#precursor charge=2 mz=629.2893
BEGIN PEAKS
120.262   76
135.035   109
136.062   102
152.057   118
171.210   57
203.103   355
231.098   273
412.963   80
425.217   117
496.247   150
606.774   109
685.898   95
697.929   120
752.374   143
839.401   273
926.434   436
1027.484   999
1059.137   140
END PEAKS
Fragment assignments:
425.217: y3
496.247: y4
752.374: y6
839.401: y7
926.434: y8
1027.484: y9
231.098: b2
203.103: a2
Candidate peptides:
  TETSSQQARSY 0.99
Calculated mass: 1256.5633 Da; Intensity explained: 73%; Cleavages seen: 6 of 10; From protein: SH2 domain-containing protein 3C (SH2D3C, Q8N5H7); Taxon: Homo sapiens

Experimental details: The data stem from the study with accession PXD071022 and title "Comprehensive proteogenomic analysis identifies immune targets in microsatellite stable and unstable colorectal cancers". Species sampled: Homo sapiens. Experimental condition: material: primary tumor tissue (sigmoid colon); clinical group: colon adenocarcinoma; extract: HLA class I peptides (W6/32 immunoprecipitation). The peptides were measured without protease digestion. Instrument used: Orbitrap Ascend.